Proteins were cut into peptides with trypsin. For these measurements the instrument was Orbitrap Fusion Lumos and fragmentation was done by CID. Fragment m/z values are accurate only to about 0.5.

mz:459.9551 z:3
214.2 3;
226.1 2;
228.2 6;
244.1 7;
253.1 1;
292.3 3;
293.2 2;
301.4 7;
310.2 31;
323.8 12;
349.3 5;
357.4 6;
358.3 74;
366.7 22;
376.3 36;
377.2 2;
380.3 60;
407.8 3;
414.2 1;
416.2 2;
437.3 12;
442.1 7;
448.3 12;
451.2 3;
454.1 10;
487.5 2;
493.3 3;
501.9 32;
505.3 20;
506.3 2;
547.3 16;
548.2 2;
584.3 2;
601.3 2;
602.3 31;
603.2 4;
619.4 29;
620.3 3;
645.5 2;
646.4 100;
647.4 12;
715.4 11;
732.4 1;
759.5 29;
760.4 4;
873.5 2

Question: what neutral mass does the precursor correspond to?
1376.843 Da, obtained as 3 × (m/z − 1.00728).

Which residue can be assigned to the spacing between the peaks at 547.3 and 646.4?
It works out to 99.1, which fits valine (V) (residue mass 99.1).

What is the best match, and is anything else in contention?
1. [TMT6plex]-VFAVLNEK[TMT6plex] (confidence 99%)

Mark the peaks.
376.3 y1 +K[TMT6plex] | 505.3 y2 +E | 619.4 y3 +N | 310.2 y3²⁺ | 732.4 y4 +L | 366.7 y4²⁺ | 547.3 b3 +[TMT6plex]-VFA | 646.4 b4 +V | 323.8 b4²⁺ | 759.5 b5 +L | 380.3 b5²⁺ | 873.5 b6 +N | 437.3 b6²⁺ | 501.9 b7²⁺ +E | 358.3 y1-H2O | 601.3 y3-H2O | 602.3 y3-NH3 | 715.4 y4-NH3 | 448.3 a2 | 454.1 precursor-H2O³⁺ | 377.2 y1+i | 506.3 y2+i | 548.2 b3+i | 603.2 y3-NH3+i | 620.3 y3+i | 647.4 b4+i | 760.4 b5+i

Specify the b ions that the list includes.
b3, b4, b5, b6 and b7.

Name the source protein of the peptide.
Thyroid receptor-interacting protein 11 (TRIP11, Q15643), residues 1101 to 1108.

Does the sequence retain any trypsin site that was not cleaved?
No missed cleavages.